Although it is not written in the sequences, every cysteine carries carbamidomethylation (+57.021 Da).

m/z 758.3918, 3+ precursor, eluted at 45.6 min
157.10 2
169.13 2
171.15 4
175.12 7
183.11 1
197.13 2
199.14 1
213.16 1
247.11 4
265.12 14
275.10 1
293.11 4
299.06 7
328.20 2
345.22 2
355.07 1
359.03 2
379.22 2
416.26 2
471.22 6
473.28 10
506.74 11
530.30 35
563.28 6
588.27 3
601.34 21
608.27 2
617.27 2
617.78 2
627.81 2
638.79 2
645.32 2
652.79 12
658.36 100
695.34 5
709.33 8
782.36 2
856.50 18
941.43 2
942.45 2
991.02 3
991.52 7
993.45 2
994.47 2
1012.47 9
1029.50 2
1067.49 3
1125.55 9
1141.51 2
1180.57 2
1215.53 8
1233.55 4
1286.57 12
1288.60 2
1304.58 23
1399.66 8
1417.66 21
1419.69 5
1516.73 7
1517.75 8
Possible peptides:
#1 EYPVIDHTYDALVVGAGGAGLR, 99%
Molecular formula: C102H157N27O32; Intensity explained: 77%; Bond coverage: 12 of 21; Protein: Succinate dehydrogenase [ubiquinone] flavoprotein subunit, mitochondrial (NEZAVI_LOCUS15166, A0A9P0HTJ2); Protein positions: 50-71; Protein's organism: Nezara viridula; Measured neutral mass: 2272.154 Da; Order not shown by the fragments: E1-Y2, P3-D10, G20-L21
Ions assigned:
175.12 y1 +R
345.22 y3 +GL
416.26 y4 +A
473.28 y5 +G
530.30 y6 +G
601.34 y7 +A
658.36 y8 +G
379.22 y9^2+ +V
856.50 y10 +V
991.02 y20^2+
293.11 b2 +EY
1233.55 b10
617.27 b10^2+
1304.58 b11 +A
652.79 b11^2+
1417.66 b12 +L
709.33 b12^2+
1516.73 b13 +V
328.20 y3-NH3
275.10 b2-H2O
471.22 b4-H2O
1215.53 b10-H2O
608.27 b10-H2O^2+
1286.57 b11-H2O
1399.66 b12-H2O
265.12 a2
157.10 internal VG
169.13 internal PV-CO
171.15 internal VV-CO
197.13 internal PV
199.14 internal VV
213.16 internal VI
617.78 b10^2+ iso1

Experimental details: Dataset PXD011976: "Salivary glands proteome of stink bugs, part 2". The origin of the sample is Nezara viridula. Sample details: material: salivary glands; sex and stage: mature female; extract: soluble protein extract, trypsin digest. Enzyme used for proteolysis: trypsin. Instrument of acquisition: Q Exactive Plus.